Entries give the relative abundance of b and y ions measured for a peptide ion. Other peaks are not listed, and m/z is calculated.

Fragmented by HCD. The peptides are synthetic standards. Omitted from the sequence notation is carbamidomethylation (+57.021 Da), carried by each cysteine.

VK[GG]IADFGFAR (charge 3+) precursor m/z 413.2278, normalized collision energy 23
175.119 4 y1
197.116 8 y3 2+
225.627 7 y4 2+
246.156 29 y2
263.671 1 b4 2+
299.161 14 y5 2+
321.184 6 b5 2+
342.214 8 b2
393.224 41 y3
394.719 3 b6 2+
423.229 2 b7 2+
448.735 1 y8 2+
450.246 100 y4
455.298 6 b3
526.335 5 b4
569.804 2 y9 2+
597.314 12 y5
641.362 50 b5
712.341 7 y6
783.378 2 y7
788.430 4 b6
845.452 5 b7

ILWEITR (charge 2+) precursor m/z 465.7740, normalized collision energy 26
175.119 2 y1
227.175 18 b2
276.167 2 y2
352.690 9 y5 2+
389.251 9 y3
409.232 3 y6 2+
518.293 20 y4
704.373 100 y5
817.457 17 y6

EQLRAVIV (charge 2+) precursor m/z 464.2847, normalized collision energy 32
118.086 44 y1
231.170 26 y2
258.108 5 b2
299.669 6 b5 2+
349.203 4 b6 2+
527.294 7 b4
557.377 7 y5
598.331 28 b5
670.461 25 y6
697.399 100 b6
798.520 2 y7
810.483 35 b7

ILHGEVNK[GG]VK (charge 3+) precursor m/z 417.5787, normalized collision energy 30
147.113 73 y1
182.621 2 b3 2+
227.175 12 b2
244.663 3 y3 2+
246.181 92 y2
275.653 12 b5 2+
301.685 2 y4 2+
325.187 6 b6 2+
364.234 55 b3
382.208 4 b7 2+
415.740 1 y6 2+
421.256 14 b4
488.319 74 y3
503.277 6 b8 2+
512.780 66 y8 2+
550.298 100 b5
552.812 2 b9 2+
569.322 25 y9 2+
602.362 64 y4
649.367 35 b6
701.430 9 y5
763.410 13 b7
830.473 23 y6
887.495 26 y7
1005.548 1 b8

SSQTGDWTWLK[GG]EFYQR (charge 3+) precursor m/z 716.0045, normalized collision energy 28
175.071 33 b2
175.119 22 y1
303.130 10 b3
303.178 23 y2
404.178 23 b4
466.241 45 y3
492.749 51 y6 2+
549.291 31 y7 2+
576.226 4 b6
613.309 61 y4
642.330 34 y8 2+
692.854 21 y9 2+
742.352 100 y5
762.305 5 b7
767.352 2 b12 2+
785.894 22 y10 2+
843.407 8 y11 2+
871.918 45 y12 2+
922.442 67 y13 2+
984.490 78 y6
986.471 21 y14 2+
1097.574 51 y7
1162.516 3 b10
1283.653 34 y8
1384.701 14 y9

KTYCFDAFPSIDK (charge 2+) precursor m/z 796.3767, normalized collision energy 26
147.113 22 y1
230.150 15 b2
262.140 49 y2
375.224 12 y3
393.213 6 b3
462.256 9 y4
553.244 8 b4
559.309 100 y5
600.274 7 y10 2+
681.805 3 y11 2+
700.312 9 b5
706.377 19 y6
723.324 1 b12 2+
732.329 4 y12 2+
777.414 36 y7
815.339 27 b6
886.376 17 b7
892.441 22 y8
1033.445 63 b8
1039.510 24 y9
1130.498 2 b9
1199.540 29 y10
1217.530 11 b10
1330.614 15 b11
1362.604 33 y11
1445.641 14 b12
1463.651 30 y12

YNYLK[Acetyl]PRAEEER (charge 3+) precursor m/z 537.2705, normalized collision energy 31
175.119 9 y1
278.114 14 b2
304.162 6 y2
441.177 2 b3
443.723 24 y7 2+
528.775 39 y8 2+
585.317 51 y9 2+
666.849 100 y10 2+
723.870 54 y11 2+
724.366 32 b5

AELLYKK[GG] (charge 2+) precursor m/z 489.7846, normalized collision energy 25
201.087 85 b2
261.156 10 y1
314.171 49 b3
389.251 16 y2
389.745 24 y5 2+
427.255 13 b4
454.266 2 y6 2+
552.314 90 y3
590.318 2 b5
665.398 85 y4
778.482 100 y5
907.525 2 y6

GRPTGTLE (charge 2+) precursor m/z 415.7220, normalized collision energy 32
148.060 96 y1
214.130 17 b2
261.145 20 y2
285.653 8 b6 2+
311.183 3 b3
342.195 5 b7 2+
412.230 5 b4
469.252 18 b5
570.299 100 b6
683.383 34 b7